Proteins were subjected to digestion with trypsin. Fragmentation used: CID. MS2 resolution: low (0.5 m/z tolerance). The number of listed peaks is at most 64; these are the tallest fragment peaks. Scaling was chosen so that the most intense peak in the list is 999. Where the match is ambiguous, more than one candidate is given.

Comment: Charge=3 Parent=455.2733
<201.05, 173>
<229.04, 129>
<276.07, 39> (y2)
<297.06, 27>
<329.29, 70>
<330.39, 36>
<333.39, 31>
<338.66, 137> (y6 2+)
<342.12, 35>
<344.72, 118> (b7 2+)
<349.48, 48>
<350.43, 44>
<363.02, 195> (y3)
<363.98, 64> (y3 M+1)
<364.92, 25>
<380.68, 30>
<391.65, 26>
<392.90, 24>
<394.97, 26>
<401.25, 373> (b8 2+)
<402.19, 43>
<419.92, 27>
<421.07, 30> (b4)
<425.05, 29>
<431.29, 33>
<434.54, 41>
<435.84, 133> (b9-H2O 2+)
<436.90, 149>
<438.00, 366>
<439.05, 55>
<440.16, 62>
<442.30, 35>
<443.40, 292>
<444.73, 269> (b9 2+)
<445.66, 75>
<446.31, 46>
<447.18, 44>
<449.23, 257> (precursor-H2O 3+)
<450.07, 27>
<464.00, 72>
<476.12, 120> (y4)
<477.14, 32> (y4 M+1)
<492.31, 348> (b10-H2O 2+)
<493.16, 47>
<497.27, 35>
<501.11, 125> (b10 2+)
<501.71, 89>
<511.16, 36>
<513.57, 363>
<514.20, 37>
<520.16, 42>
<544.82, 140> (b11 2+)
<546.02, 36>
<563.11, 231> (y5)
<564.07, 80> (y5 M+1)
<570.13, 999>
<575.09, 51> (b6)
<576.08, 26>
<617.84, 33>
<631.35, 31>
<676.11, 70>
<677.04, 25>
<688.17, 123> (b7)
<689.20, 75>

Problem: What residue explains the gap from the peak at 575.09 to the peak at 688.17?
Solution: It works out to 113.08, which fits leucine or isoleucine (L/I) (residue mass 113.08).

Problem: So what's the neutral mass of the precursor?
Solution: The value is 1362.798 Da, the product of (m/z − 1.00728) and 3.

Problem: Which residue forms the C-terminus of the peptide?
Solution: Arginine, written R.

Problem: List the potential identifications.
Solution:
* HGILPGILSLSTR (confident, 99%)

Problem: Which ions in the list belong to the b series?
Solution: b4, b6, b7, b8, b9, b10 and b11.

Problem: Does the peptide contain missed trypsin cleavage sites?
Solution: It has none.

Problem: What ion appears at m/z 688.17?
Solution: m/z 688.17 corresponds to b7, i.e. the first 7 residues (HGILPGI), charge 1+.